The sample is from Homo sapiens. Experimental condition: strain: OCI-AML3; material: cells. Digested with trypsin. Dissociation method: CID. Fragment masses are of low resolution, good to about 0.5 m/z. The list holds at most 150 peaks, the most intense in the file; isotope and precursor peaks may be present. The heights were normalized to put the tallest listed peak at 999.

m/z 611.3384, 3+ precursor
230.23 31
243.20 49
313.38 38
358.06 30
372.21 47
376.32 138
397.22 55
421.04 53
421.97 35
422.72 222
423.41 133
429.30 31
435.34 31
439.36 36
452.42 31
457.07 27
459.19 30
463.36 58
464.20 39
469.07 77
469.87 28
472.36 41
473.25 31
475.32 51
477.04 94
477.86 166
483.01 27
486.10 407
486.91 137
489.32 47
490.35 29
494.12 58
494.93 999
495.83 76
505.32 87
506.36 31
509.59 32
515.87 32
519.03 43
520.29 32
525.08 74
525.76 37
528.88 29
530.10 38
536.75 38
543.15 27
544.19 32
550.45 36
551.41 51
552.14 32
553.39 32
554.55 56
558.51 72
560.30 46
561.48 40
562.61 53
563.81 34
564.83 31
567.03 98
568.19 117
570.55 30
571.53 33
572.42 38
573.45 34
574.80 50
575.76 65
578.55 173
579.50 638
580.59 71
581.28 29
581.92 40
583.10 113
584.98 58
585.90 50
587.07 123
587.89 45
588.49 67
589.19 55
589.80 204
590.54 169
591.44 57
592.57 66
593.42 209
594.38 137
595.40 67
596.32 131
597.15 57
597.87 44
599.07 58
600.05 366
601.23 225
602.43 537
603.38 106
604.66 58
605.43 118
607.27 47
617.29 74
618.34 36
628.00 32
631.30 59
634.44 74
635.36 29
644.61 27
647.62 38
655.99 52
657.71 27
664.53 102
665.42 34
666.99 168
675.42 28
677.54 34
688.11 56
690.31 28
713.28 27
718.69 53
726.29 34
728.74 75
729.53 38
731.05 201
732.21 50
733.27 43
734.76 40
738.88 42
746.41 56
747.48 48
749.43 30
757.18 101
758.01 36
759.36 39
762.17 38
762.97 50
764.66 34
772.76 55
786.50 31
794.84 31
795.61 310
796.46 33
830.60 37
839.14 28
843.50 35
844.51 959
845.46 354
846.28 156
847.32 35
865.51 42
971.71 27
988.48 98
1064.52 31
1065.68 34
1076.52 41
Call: NQEQMK(+229.16)PLEEK(+229.16) [99%]
Mods: a TMT 6/10/11-plex tag on K6 and a TMT 6/10/11-plex tag on K11
Chemical formula: C73[13C]8H136N18[15N]2O25S
Error: +1.0 ppm
Bonds covered: 8 of 10
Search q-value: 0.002
Protein match: 26S proteasome regulatory subunit 4 (PSMC1, P62191)
Position in protein: 81-91
Measured neutral mass: 1830.993 Da
Matched peaks:
376.32  y1
505.32  y2
634.44  y3
844.51  y5
422.72  y5++
666.99  y7++
731.05  y8++
795.61  y9++
243.20  b2
372.21  b3
631.30  b5
988.48  b6
494.93  b6++
600.05  b8++
664.53  b9++
605.43  precursor-H2O+++
506.36  y2 13C
635.36  y3 13C
845.46  y5 13C